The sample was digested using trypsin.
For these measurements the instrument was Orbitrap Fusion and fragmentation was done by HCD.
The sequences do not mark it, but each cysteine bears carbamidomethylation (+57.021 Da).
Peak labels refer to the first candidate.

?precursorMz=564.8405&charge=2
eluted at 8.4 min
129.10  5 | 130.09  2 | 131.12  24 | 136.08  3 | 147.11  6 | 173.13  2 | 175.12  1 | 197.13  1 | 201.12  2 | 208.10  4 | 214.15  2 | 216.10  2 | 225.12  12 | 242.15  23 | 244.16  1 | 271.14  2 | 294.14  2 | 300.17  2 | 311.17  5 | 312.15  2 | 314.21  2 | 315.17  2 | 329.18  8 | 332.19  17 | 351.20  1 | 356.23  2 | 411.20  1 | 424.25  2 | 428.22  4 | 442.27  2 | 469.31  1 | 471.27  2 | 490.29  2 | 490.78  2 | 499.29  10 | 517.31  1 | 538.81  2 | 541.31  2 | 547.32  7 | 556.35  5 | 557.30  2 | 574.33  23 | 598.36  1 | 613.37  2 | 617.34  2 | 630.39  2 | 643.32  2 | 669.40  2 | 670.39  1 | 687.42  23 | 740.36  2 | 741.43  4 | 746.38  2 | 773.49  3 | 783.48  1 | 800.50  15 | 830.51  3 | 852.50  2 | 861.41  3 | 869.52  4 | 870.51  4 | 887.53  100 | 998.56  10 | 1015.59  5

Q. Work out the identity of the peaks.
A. 129.10 is y(1)-18; 130.09 is y(1)-17; 147.11 is y(1); 173.13 is internal SL-28; 201.12 is internal SL; 214.15 is a(2); 216.10 is internal QS; 225.12 is b(2)-17; 242.15 is b(2); 300.17 is internal K(gg)G; 311.17 is b(3)-18; 314.21 is internal SLL; 315.17 is y(3)-17; 329.18 is b(3); 332.19 is y(3); 356.23 is internal LK(gg); 424.25 is b(4)-18; 428.22 is internal K(gg)GQ; 442.27 is b(4); 469.31 is internal LLK(gg); 499.29 is y(8)-18(2+); 541.31 is internal LK(gg)GQ; 556.35 is internal SLLK(gg); 557.30 is y(4)-17; 574.33 is y(4); 670.39 is y(5)-17; 687.42 is y(5); 800.50 is y(6); 869.52 is y(7)-18; 870.51 is y(7)-17; 887.53 is y(7); 998.56 is y(8)-17; 1015.59 is y(8)

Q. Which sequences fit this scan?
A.
- LQSLLK(gg)GQK [99%]

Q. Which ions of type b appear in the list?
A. b2, b3 and b4.

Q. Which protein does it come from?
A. Aldehyde dehydrogenase family 3 member A2 (Aldh3a2, P47740), residues 291 to 299 (shared; other genes: 2).

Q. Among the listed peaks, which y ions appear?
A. y1, y3, y4, y5, y6, y7 and y8.

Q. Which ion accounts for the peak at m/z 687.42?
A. The ion y(5) accounts for m/z 687.42: the last 5 residues (LKGQK), charge 1+.